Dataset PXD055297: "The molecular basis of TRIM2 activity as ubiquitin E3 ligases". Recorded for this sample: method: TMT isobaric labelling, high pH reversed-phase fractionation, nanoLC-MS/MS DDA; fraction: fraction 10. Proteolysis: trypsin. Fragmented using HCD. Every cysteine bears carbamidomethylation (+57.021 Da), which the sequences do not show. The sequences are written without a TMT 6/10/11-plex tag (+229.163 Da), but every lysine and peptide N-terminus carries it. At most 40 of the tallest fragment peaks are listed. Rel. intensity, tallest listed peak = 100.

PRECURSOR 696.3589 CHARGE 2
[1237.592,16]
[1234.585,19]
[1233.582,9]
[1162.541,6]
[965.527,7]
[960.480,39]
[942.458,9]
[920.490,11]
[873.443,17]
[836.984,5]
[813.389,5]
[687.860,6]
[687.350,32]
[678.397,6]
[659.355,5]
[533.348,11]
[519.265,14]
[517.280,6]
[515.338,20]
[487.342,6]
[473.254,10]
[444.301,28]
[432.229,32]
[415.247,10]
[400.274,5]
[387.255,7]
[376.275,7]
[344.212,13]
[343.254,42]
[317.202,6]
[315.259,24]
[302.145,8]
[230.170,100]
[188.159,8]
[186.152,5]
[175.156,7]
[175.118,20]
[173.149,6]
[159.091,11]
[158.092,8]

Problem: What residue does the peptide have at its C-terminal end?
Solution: R = arginine.

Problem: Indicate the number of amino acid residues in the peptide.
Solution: Length: 11 residues.

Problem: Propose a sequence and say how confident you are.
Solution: {"SDSPAWSLSGR": "near certain, 99%"}

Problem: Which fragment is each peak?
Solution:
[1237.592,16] n/a
[1234.585,19] n/a
[1233.582,9] n/a
[1162.541,6] n/a
[965.527,7] n/a
[960.480,39] n/a
[942.458,9] b7-H2O
[920.490,11] n/a
[873.443,17] n/a
[836.984,5] n/a
[813.389,5] n/a
[687.860,6] n/a
[687.350,32] b5
[678.397,6] n/a
[659.355,5] a5
[533.348,11] n/a
[519.265,14] b3
[517.280,6] n/a
[515.338,20] n/a
[487.342,6] n/a
[473.254,10] n/a
[444.301,28] n/a
[432.229,32] b2
[415.247,10] n/a
[400.274,5] n/a
[387.255,7] n/a
[376.275,7] n/a
[344.212,13] n/a
[343.254,42] n/a
[317.202,6] b1
[315.259,24] n/a
[302.145,8] y3-NH3
[230.170,100] cleaved tag
[188.159,8] n/a
[186.152,5] n/a
[175.156,7] n/a
[175.118,20] y1
[173.149,6] n/a
[159.091,11] W immonium
[158.092,8] y1-NH3

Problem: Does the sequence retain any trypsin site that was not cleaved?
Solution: No.

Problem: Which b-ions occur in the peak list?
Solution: b1, b2, b3 and b5.